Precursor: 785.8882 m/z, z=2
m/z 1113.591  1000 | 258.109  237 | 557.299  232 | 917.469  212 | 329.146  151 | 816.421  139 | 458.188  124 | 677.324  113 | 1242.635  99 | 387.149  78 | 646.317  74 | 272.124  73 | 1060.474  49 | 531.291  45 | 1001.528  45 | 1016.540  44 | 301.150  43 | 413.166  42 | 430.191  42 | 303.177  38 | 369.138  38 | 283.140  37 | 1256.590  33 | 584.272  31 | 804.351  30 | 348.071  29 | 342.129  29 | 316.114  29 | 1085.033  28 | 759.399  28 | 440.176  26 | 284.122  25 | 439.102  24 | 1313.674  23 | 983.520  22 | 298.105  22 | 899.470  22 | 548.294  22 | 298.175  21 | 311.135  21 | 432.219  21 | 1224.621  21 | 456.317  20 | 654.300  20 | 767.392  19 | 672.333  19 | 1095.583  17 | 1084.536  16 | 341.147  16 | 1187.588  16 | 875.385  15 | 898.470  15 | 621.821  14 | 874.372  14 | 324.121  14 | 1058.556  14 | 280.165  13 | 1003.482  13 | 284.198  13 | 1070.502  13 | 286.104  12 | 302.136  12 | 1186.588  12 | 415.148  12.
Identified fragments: 303.177 is y3 +GAR, 432.219 is y4 +E, 531.291 is y5 +V, 646.317 is y6 +D, 759.399 is y7 +I, 816.421 is y8 +G, 917.469 is y9 +T, 1016.540 is y10 +V, 1113.591 is y11 +P, 557.299 is y11++, 1242.635 is y12 +E, 621.821 is y12++, 1313.674 is y13 +A, 258.109 is b3 +ADA, 329.146 is b4 +A, 458.188 is b5 +E, 1095.583 is y11-H2O, 548.294 is y11-H2O++, 1224.621 is y12-H2O, 311.135 is b4-H2O, 440.176 is b5-H2O, 301.150 is a4, 430.191 is a5, 272.124 is AAE internal, 280.165 is PVT-H2O internal, 298.175 is PVT internal, 387.149 is DAAE internal
Candidates:
  ADAAEPVTGIDVEGAR 0.99
Molecular formula: C65H107N19O26
Monoisotopic mass: 1569.7635 Da
Precursor mass error: -1.0 ppm
Bond coverage: 11 of 15
Protein's organism: Myxococcus xanthus
Observed mass: 1569.762 Da
Termini: one end was not made by the enzyme

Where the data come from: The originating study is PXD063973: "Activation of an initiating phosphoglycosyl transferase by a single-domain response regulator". The origin of the sample is Myxococcus xanthus DK 1622. Recorded for this sample: strain: DK1622 background; material: cells. Digestion: trypsin. Fragmentation by HCD; spectra measured on Orbitrap Exploris 480.